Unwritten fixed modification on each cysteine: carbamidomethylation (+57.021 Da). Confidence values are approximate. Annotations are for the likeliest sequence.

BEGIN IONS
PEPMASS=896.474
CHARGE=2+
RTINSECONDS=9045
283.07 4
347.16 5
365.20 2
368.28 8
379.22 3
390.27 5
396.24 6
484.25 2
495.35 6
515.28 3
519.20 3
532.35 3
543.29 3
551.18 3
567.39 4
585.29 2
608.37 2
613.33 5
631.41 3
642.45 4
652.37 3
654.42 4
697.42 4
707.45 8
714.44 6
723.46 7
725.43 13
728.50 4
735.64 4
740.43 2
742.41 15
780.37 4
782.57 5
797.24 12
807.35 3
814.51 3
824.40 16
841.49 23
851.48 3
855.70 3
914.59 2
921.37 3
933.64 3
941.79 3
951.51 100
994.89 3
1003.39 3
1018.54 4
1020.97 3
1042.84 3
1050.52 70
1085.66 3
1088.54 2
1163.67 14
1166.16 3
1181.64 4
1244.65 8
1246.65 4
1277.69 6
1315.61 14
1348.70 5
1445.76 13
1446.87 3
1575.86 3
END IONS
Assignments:
y3 +FAK	365.20
y6 +SVT	652.37
y9 +PSD	951.51
y10 +V	1050.52
y11 +I	1163.67
y12 +N	1277.69
y13 +A	1348.70
y14 +P	1445.76
y14 2+	723.46
y15 2+ +F	797.24
b3 +AQF	347.16
b5 +PA	515.28
b7 +NI	742.41
b8 +V	841.49
y15-NH3	1575.86
b7-NH3	725.43
b8-NH3	824.40
a7	714.44
y14 isotope	1446.87
Call: AQFPANIVPSDSVTFAK
Conf.: 99%
Modifications: none | Molecular formula: C82H126N20O25 | Calculated monoisotopic mass: 1790.9203 Da | Explained intensity: 64% | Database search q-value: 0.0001 | Stretches of unproven order: A1-Q2, P9-D11, S12-T14, F15-K17

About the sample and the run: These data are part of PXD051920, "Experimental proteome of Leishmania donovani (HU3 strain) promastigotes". The specimen is from Leishmania donovani. Sample details: strain: HU3; material: promastigote cells; time: mid-logarithmic growth phase; medium: RPMI with 10% fetal bovine serum and hemin. Proteolysis was carried out with trypsin. Data acquired on LTQ Orbitrap Velos. Low-resolution MS/MS; allow 0.5 m/z on fragment masses.